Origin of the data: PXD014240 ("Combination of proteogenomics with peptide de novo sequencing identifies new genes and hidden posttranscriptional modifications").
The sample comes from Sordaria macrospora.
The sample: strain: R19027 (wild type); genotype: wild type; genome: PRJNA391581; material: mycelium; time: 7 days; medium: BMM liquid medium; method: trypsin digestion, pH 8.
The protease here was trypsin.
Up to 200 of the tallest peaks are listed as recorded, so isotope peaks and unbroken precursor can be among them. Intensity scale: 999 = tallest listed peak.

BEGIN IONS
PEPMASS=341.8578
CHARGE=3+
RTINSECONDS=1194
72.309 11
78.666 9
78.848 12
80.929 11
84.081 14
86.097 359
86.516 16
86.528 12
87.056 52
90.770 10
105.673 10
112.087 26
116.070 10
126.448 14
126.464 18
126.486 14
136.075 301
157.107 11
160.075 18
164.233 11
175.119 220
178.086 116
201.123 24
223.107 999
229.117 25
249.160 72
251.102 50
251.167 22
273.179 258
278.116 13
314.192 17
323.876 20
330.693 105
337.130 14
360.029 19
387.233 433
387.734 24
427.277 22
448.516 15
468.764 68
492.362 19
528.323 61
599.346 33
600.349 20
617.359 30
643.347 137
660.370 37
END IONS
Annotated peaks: 86.097 [immonium L/I], 112.087 [immonium R-NH3], 136.075 [immonium Y], 157.107 [y1-H2O], 175.119 [y1], 201.123 [int(ID-CO)], 223.107 [a2], 229.117 [int(ID)], 251.102 [b2], 273.179 [y4++], 314.192 [y2-NH3], 330.693 [y5++], 387.233 [y6++], 387.734 [y6++ 13C], 427.277 [y3-NH3], 468.764 [y7++], 528.323 [y4-NH3], 643.347 [y5-NH3], 660.370 [y5]
Match: SYIDTIRR (firm, 99%)
PTMs: none
Formula: C44H74N14O14
Calculated mass: 1022.5509 Da
Precursor mass error: +0.7 ppm
Protein match: glutamine--fructose-6-phosphate transaminase (isomerizing) (SMACR_00314, A0A8S9A5X9)
Location: 376-383
Species: Sordaria macrospora
Measured neutral mass: 1022.552 Da
Stretches of unproven order: T5-R7